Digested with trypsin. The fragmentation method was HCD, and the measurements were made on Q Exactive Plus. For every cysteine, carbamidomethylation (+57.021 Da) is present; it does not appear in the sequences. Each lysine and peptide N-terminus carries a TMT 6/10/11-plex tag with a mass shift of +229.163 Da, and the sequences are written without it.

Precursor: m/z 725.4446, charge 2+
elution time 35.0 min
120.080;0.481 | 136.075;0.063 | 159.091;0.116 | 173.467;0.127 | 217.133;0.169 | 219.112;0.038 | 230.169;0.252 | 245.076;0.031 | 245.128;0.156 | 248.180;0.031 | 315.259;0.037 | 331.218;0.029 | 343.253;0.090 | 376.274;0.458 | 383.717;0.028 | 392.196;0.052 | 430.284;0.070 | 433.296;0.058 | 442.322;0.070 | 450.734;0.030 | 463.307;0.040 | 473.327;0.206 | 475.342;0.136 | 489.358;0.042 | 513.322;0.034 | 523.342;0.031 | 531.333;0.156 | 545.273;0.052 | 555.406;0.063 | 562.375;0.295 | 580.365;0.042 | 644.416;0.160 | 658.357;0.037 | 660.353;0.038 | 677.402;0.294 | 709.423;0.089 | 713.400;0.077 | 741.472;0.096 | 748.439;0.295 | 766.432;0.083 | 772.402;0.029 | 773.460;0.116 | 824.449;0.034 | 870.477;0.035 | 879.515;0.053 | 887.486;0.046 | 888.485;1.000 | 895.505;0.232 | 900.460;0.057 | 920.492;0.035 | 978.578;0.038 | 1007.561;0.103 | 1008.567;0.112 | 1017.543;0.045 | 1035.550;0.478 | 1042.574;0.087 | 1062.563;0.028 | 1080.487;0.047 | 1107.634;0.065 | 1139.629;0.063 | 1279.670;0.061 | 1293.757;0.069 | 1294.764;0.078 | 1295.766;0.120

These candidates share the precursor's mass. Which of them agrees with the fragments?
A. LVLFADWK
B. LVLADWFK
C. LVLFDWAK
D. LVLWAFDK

Option B. Ion types: b and y; matched: 7 for A, 10 for B, 7 for C and 8 for D.

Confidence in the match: firm, 99%
Identified fragments:
120.080 imm F
159.091 imm W
230.169 whole tag
315.259 a1
343.253 b1
376.274 y1
442.322 b2
523.342 y2
555.406 b3
709.423 y3
741.472 b5
824.449 y4
1008.567 y6
1107.634 y7